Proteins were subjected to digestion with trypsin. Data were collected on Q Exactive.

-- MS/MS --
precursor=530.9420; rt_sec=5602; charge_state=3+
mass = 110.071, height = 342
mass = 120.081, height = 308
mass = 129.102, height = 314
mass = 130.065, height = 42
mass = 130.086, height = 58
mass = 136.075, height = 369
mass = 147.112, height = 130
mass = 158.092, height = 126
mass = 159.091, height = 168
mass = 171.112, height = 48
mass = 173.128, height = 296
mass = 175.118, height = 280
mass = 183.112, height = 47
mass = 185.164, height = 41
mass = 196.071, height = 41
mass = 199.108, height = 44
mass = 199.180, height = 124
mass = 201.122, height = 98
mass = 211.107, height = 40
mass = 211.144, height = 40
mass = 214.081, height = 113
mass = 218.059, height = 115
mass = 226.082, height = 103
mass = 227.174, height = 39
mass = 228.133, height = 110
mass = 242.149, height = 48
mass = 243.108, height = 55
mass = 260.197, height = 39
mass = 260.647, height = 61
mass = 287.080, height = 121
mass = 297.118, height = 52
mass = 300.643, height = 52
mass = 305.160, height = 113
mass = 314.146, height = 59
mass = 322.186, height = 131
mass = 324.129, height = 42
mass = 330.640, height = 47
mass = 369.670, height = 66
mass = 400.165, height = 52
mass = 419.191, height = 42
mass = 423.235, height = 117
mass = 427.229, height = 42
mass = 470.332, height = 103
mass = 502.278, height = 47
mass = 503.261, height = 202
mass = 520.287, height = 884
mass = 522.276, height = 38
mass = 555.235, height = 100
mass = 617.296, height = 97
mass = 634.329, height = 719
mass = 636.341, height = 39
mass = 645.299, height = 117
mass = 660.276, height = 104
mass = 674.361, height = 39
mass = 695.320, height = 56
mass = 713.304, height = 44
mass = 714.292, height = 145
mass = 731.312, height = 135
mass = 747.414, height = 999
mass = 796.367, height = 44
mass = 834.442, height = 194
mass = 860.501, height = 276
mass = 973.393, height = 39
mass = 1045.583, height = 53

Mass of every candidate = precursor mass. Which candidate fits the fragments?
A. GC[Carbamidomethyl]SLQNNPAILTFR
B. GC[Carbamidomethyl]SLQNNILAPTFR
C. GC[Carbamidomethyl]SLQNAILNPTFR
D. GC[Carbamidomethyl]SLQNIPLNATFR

C. b and y ions with a match: 6 for A, 8 for B, 12 for C and 6 for D.

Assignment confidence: 0.99
Fragment assignments: 747.414 y6, 520.287 y4, 634.329 y5, 120.081 imm. F, 173.128 internal SL-28, 175.118 y1, 860.501 y7, 503.261 y4-17, 714.292 b7-17, 731.312 b7, 322.186 y2, 158.092 y1-17, 199.180 internal IL-28, 287.080 b3-18, 423.235 y3, 218.059 b2, 305.160 y2-17, 228.133 internal LN, 660.276 b6, 201.122 internal SL, 260.647 y4^2, 314.146 internal QNA, 243.108 internal QN, 1045.583 y9, 400.165 b4-18, 171.112 internal PT-28, 242.149 internal LQ, 502.278 y4-18, 183.112 internal SL-18, 713.304 b7-18, 199.108 internal PT, 427.229 internal LQNA, 227.174 internal IL